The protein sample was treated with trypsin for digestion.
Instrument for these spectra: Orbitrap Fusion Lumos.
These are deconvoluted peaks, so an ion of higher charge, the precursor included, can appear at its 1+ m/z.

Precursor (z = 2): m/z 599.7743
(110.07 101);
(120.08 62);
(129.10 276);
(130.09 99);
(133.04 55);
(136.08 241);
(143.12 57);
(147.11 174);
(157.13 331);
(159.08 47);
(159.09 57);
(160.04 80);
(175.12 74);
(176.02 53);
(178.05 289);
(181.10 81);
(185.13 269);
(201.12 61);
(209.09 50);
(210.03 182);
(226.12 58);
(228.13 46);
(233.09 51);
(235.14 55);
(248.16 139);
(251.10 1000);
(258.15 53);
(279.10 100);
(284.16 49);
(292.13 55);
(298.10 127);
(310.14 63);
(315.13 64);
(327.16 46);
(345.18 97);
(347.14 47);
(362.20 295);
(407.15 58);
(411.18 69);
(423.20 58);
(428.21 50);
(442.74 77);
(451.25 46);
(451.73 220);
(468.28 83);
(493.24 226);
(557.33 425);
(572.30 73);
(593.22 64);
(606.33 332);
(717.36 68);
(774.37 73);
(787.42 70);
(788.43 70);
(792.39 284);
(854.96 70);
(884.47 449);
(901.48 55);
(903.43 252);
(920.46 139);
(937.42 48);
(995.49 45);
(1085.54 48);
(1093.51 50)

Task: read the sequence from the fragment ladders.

A neutral mass of 1197.534 Da follows from the precursor at m/z 599.7743 with charge 2+.

With water plus a proton (19.018) as the starting point, the y ladder from the C-terminus reads:
y1 147.11: +128.09 = K
y2 248.16: +101.05 = T
y3 362.20: +114.04 = N
y4 493.24: +131.04 = M
y5 606.33: +113.09 = L/I
y6 792.39: +186.06 = E(+57.02)
y7 920.46: +128.07 = Q
The whole peptide (MH+) lies 278.08 above the last y ion, matching a gap that fits D + Y, or M + M(+15.99) (order open)

b series from the N-terminal end, starting value H+ (1.007):
b2 279.10: +278.09 = a gap that fits D + Y, or F + M, or M + M(+15.99) (order open)
b3 407.15: +128.05 = Q
b4 593.22: +186.07 = E(+57.02)

That gives [278.09 Da]QE[+57.0215]LMNTK; these steps do not settle the rest. L is written for L/I.

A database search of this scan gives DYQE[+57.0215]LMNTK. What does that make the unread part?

Gap 278.09 -> DY (278.090)
Peptide mass: 1197.534 Da (calculated).

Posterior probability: 90%
Marked peaks: 251.10 (a2), 606.33 (y5), 362.20 (y3), 792.39 (y6), 129.10 (y1-H2O), 903.43 (y7-NH3), 136.08 (imm(Y)), 493.24 (y4), 451.73 (y7-H2O 2+), 147.11 (y1), 248.16 (y2), 920.46 (y7), 279.10 (b2), 130.09 (y1-NH3), 345.18 (y3-NH3), 315.13 (QE[+57.0215] internal), 593.22 (b4), 407.15 (b3), 292.13 (YQ internal), 428.21 (QE[+57.0215]L internal), 347.14 (MNT internal)